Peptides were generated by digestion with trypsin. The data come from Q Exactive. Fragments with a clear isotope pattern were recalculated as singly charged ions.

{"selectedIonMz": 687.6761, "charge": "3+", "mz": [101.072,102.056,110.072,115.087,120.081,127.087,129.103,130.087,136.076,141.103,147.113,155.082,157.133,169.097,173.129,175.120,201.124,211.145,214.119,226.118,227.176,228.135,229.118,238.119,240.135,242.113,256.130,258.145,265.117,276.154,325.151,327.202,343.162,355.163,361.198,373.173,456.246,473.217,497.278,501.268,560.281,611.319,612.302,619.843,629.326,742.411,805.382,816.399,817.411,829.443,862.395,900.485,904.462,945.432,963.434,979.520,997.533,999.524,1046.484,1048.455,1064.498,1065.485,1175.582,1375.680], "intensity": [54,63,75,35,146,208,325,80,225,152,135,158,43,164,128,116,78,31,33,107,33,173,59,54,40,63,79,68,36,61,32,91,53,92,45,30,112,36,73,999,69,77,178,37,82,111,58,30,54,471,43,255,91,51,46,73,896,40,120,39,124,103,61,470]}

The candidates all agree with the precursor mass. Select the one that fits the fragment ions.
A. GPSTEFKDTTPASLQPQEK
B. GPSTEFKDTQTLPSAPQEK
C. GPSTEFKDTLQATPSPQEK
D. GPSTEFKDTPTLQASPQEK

A.

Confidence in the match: almost certain
Fragment assignments: Q immonium (101.072), E immonium (102.056), F immonium (120.081), a2 (127.087), y1-H2O (129.103), y1-NH3 (130.087), internal PA-CO (141.103), y1 (147.113), b2 (155.082), internal PA (169.097), internal SL-CO (173.129), internal SL (201.124), a3 (214.119), internal QP (226.118), internal PAS-H2O (238.119), b3 (242.113), internal PAS (256.130), y2-H2O (258.145), y2 (276.154), b4-H2O (325.151), b4 (343.162), internal PQE (355.163), b9-H2O++ (473.217), y4 (501.268), y5-H2O (611.319), y5-NH3 (612.302), y5 (629.326), y6 (742.411), y7 (829.443), b8 (862.395), y8 (900.485), b9-H2O (945.432), y9-H2O (979.520), y9 (997.533), b10-H2O (1046.484), b10 (1064.498)